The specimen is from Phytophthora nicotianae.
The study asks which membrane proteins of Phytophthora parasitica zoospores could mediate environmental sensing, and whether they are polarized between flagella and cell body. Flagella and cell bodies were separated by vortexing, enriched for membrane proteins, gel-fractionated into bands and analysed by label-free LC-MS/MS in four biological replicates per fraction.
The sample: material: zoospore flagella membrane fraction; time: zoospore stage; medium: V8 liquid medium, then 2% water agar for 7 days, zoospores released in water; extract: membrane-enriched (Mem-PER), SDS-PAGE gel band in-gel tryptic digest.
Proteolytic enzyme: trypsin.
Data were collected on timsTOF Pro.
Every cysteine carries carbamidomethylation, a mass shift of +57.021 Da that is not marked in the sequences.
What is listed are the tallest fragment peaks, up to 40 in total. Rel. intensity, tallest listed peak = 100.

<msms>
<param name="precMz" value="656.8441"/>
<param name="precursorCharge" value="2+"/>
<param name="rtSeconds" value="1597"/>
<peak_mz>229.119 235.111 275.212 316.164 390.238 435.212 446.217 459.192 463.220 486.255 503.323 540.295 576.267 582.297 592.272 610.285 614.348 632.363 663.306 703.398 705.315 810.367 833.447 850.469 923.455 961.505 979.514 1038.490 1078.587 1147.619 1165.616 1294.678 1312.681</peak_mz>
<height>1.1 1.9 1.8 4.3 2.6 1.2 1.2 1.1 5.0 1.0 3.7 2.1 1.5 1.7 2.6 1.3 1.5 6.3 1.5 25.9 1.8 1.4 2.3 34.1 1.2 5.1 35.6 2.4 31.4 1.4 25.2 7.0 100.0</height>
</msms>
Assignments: 275.212 y2 +KK, 390.238 y3 +D, 503.323 y4 +L, 632.363 y5 +Q(+0.98), 703.398 y6 +A, 850.469 y7 +F, 979.514 y8 +E, 1078.587 y9 +V, 1165.616 y10 +S, 235.111 b2 +FS, 463.220 b4 +VE, 610.285 b5 +F, 810.367 b7 +AQ(+0.98), 923.455 b8 +L, 1038.490 b9 +D, 614.348 y5-H2O, 833.447 y7-NH3, 961.505 y8-H2O, 1147.619 y10-H2O, 316.164 b3-H2O, 592.272 b5-H2O, 663.306 b6-H2O, 582.297 a5, 1312.681 parent, 229.119 internal VE, 486.255 internal Q(+0.98)LDK
Rank 1: FSVEFAQ(+0.98)LDKK [99%]
Molecular formula: C61H93N13O19 | Error: +2.0 ppm | Explained intensity: 95% | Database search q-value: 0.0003 | Residues the ladder does not order: none